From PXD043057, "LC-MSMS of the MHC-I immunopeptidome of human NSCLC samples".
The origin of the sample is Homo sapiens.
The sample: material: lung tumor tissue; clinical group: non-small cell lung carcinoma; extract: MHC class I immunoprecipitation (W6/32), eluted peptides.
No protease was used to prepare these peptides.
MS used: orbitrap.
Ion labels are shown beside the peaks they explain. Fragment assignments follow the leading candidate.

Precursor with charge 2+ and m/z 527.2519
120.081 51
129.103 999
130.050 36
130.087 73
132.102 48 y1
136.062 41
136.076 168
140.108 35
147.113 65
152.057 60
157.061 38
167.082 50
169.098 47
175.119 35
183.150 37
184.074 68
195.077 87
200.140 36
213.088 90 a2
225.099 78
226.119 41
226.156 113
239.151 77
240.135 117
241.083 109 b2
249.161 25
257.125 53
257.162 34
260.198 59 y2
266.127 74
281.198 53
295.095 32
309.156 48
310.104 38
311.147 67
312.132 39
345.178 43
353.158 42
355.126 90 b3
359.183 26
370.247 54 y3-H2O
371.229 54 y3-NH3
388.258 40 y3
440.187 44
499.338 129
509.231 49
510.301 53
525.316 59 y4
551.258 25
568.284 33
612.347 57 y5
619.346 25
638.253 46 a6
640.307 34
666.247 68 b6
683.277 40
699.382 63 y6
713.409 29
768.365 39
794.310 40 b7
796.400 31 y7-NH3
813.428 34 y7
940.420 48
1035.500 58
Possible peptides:
* [Gln->pyro-Glu]-QENSSHQKL (0.99)
Molecular formula: C43H68N14O17
Precursor error: +0.5 ppm
Intensity explained: 21%
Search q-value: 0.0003
Measured neutral mass: 1052.489 Da